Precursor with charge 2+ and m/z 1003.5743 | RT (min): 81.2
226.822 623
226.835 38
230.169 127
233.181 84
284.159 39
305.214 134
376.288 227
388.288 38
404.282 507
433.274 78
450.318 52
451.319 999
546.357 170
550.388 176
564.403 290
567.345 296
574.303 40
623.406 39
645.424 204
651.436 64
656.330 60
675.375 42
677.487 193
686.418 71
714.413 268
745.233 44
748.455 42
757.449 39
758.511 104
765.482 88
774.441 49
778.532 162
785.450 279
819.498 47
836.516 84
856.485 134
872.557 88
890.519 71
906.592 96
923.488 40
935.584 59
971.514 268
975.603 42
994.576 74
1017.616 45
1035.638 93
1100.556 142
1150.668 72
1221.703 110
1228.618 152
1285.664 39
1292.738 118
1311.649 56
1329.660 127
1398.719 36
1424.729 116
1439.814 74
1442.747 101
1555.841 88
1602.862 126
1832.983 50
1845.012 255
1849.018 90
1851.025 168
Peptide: (+304.21)-VYFAADEQTLLK(+304.21) - 99%
Mods: a TMTpro tag on the N-terminus and a TMTpro tag on K12
Formula: C81[13C]14H150N16[15N]4O26
Calculated monoisotopic mass: 2005.1381 Da
Matched intensity: 62%
Bonds covered: 11 of 11
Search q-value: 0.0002
Order not fixed by the main ion series: none
Peak assignments:
y1: 451.319
y2: 564.403
y3: 677.487
y4: 778.532
y5: 906.592
y6: 1035.638
y7: 1150.668
y8: 1221.703
y9: 1292.738
y10: 1439.814
y11: 1602.862
b1: 404.282
b2: 567.345
b3: 714.413
b4: 785.450
b5: 856.485
b6: 971.514
b7: 1100.556
b8: 1228.618
b9: 1329.660
b10: 1442.747
b11: 1555.841
y6-H2O: 1017.616
b9-H2O: 1311.649
b10-H2O: 1424.729
a1: 376.288
a3: 686.418
parent-H2O++: 994.576
tag ion: 305.214

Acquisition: Digestion enzyme: trypsin. MS used: Orbitrap Fusion Lumos.